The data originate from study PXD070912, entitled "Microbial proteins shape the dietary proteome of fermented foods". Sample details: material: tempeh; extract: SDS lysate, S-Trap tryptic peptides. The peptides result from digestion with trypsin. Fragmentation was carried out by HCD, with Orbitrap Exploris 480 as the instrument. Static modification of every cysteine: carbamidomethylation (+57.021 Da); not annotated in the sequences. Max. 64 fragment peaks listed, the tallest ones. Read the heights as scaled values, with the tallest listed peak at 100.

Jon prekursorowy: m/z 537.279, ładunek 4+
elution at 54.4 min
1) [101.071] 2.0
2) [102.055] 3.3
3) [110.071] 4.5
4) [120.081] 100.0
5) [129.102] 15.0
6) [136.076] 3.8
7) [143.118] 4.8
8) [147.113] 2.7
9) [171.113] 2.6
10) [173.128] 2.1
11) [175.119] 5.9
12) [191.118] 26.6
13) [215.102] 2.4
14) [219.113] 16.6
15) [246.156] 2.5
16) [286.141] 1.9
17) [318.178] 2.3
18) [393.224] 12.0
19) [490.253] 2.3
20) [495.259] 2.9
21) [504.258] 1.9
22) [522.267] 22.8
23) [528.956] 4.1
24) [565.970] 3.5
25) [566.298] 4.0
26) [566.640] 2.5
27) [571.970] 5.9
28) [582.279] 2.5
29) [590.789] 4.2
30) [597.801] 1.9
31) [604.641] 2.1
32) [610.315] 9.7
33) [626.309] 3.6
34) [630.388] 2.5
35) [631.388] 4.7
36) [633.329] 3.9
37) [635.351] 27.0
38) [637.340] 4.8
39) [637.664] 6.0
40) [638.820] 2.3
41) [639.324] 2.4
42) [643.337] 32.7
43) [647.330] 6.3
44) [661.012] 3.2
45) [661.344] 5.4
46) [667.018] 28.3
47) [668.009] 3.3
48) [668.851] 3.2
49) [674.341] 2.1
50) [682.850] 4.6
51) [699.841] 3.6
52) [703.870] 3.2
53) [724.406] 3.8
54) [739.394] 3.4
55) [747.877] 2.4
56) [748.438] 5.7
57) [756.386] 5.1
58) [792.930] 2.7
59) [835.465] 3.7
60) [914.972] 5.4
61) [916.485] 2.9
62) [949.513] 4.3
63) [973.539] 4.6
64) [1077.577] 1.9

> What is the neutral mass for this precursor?
2145.087 Da, calculated as (m/z − 1.00728) × 4.

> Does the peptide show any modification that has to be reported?
No, there is none to report.

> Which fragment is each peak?
175.119 = y1 +R; 246.156 = y2 +A; 393.224 = y3 +F; 522.267 = y4 +E; 635.351 = y5 +L; 748.438 = y6 +L; 835.465 = y7 +S; 949.513 = y8 +N; 1077.577 = y9 +Q; 724.406 = y12^2+ +NKK; 792.930 = y13^2+ +H; 528.956 = y13^3+; 571.970 = y14^3+ +E; 914.972 = y15^2+ +D; 610.315 = y15^3+; 643.337 = y16^3+ +V; 667.018 = y17^3+ +A; 219.113 = b2 +FA; 318.178 = b3 +V; 699.841 = b12^2+; 756.386 = b13^2+ +L; 504.258 = y4-H2O; 590.789 = b10-NH3^2+; 647.330 = b11-H2O^2+; 747.877 = b13-NH3^2+; 191.118 = a2; 143.118 = internal-AV-CO; 171.113 = internal-AV; 215.102 = internal-VD; 286.141 = internal-AVD; 101.071 = immonium Q; 102.055 = immonium E; 110.071 = immonium H; 120.081 = immonium F

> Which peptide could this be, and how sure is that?
FAVDEHNKKQNSLLEFAR
Confidence in the match: 0.99

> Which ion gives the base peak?
m/z 120.081 is labelled immonium F, which refers to the immonium ion of phenylalanine.